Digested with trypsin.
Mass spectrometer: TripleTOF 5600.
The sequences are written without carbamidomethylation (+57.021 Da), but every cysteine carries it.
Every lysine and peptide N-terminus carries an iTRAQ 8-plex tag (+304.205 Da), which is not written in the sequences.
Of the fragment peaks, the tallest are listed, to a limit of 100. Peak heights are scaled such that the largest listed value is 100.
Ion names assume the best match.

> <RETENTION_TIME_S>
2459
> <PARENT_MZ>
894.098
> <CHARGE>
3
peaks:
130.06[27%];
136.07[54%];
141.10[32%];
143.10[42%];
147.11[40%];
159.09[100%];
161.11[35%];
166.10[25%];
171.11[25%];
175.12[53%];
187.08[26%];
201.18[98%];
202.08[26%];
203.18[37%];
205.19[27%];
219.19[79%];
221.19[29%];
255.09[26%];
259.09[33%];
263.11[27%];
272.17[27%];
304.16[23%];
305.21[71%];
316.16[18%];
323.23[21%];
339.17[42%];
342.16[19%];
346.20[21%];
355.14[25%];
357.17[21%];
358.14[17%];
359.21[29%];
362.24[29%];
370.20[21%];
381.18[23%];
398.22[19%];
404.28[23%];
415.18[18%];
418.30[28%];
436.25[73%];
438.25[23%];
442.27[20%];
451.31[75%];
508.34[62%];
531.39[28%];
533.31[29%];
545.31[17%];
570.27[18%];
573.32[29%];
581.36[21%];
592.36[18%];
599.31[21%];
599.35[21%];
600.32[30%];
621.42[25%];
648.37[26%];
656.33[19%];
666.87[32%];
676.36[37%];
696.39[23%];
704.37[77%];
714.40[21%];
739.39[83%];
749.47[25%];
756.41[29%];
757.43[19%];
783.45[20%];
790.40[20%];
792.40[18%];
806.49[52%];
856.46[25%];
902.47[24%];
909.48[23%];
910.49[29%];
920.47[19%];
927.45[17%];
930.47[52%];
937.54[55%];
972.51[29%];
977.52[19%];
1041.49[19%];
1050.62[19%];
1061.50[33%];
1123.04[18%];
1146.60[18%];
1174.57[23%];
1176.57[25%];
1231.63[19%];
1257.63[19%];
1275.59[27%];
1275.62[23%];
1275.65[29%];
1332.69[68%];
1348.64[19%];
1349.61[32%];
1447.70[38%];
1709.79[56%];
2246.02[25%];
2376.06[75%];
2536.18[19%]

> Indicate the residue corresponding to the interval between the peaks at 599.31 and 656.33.
The gap amounts to 57.02; the matching residue is glycine (G) at residue mass 57.02.

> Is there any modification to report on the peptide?
No reportable modification.

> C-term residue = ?
Arginine (R)

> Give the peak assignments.
159.09 (imm W); 739.39 (y7-NH3); 436.25 (b1); 305.21 (whole tag); 1332.69 (y12); 1709.79 (y15); 136.07 (imm Y); 175.12 (y1); 1447.70 (y13); 756.41 (y7); 359.21 (y3); 856.46 (b5); 909.48 (y9-NH3); 599.31 (b2); 370.20 (y7-NH3++); 656.33 (b3); 1041.49 (y19++); 1123.04 (y20++); 1146.60 (y11)

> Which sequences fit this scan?
MYGSLDFDDWGYGIPSGRPSR
Estimated probability: 99%
Alternatives: none found
Apparently also in the isolation window: GGPGMPEMLTPTSAIMGAGLGK, charge 3, m/z 894.48; its peaks: 451.31 (y1); 508.34 (y2); 621.42 (y3); 749.47 (y5); 806.49 (y6); 937.54 (y7); 1050.62 (y8); 1061.50 (b8)